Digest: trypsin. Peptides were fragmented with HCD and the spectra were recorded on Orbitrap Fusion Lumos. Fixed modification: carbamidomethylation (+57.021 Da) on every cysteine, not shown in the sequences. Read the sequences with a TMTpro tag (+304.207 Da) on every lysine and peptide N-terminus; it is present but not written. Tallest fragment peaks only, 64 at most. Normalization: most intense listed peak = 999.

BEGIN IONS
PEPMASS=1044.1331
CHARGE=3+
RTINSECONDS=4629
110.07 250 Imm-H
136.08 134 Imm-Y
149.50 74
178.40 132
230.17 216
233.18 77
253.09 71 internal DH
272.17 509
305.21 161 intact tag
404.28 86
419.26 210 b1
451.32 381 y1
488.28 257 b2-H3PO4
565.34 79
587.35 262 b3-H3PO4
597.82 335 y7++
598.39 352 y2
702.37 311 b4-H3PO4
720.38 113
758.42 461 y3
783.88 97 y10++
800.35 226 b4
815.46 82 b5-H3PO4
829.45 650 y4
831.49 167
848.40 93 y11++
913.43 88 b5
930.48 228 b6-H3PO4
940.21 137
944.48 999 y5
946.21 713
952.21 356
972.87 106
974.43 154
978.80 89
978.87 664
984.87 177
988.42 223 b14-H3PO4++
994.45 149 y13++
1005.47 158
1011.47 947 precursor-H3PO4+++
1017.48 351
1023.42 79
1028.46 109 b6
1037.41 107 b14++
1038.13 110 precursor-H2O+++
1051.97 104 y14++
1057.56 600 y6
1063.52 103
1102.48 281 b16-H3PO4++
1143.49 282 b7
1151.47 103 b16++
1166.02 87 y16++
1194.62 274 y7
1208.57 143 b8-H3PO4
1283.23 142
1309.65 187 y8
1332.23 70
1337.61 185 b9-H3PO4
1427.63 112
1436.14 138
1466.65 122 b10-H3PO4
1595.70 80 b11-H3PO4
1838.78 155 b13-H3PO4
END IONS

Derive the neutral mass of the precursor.
3129.377 Da, from (m/z − 1.00728) × 3.

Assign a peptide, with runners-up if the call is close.
NS(+79.97)VDLDDYEEEQDHLDACFK [99%]